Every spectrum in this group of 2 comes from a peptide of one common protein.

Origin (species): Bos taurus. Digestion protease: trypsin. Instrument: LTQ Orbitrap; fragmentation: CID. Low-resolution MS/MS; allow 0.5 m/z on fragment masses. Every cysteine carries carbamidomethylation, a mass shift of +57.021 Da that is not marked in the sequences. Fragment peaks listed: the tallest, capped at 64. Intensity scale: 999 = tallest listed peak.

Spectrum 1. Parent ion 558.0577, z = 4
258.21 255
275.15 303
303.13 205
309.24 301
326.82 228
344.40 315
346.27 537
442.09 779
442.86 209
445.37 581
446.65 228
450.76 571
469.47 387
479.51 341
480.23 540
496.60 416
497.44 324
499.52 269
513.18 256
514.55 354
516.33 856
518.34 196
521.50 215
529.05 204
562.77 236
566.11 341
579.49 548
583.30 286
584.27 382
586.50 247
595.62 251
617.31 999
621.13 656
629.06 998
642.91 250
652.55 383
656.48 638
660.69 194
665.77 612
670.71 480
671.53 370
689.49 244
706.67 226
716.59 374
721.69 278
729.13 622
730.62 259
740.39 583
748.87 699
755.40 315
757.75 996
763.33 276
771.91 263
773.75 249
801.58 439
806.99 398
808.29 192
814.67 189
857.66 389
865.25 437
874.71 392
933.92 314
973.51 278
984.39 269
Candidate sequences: {"TKEQVTNVGEAVVTGVTAVAQK": "99%"}
Peaks accounted for: 258.21 = y2-NH3; 275.15 = y2; 344.40 = b6^2; 346.27 = y3; 445.37 = y4; 479.51 = b9^2; 516.33 = y5; 579.49 = b11^2; 586.50 = b5; 617.31 = y6; 629.06 = b12^2; 665.77 = y14^2; 716.59 = y7; 729.13 = b14^2; 757.75 = b15^2; 771.91 = y16^2; 773.75 = y8; 801.58 = b7; 806.99 = b16^2; 857.66 = b17^2; 874.71 = y9; 973.51 = y10

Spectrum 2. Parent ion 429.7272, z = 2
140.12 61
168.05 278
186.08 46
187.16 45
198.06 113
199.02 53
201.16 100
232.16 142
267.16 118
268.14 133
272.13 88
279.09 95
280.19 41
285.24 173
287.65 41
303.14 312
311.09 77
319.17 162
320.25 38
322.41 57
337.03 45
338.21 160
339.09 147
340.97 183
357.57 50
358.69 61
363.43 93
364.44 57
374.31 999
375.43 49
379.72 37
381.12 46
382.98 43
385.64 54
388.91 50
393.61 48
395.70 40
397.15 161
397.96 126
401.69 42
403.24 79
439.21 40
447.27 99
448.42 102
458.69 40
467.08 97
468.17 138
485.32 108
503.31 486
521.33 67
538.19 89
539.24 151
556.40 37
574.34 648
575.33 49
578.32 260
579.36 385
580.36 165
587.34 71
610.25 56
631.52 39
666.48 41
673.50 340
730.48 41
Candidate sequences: {"QGVAEAAGR": "99%"}
Peaks accounted for: 168.05 = b2-H2O; 186.08 = b2; 232.16 = y2; 267.16 = b3-H2O; 268.14 = b3-NH3; 285.24 = b3; 303.14 = y3; 338.21 = b4-H2O; 374.31 = y4; 375.43 = y4 iso1; 485.32 = b5; 503.31 = y5; 539.24 = b6-NH3; 574.34 = y6; 575.33 = y6 iso1; 610.25 = b7-NH3; 666.48 = b8-H2O; 673.50 = y7; 730.48 = y8

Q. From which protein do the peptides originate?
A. Alpha-synuclein (SNCA, Q3T0G8).

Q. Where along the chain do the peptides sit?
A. QGVAEAAGR (24-32), TKEQVTNVGEAVVTGVTAVAQK (59-80).

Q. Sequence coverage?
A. 31 of 140 residues (22%).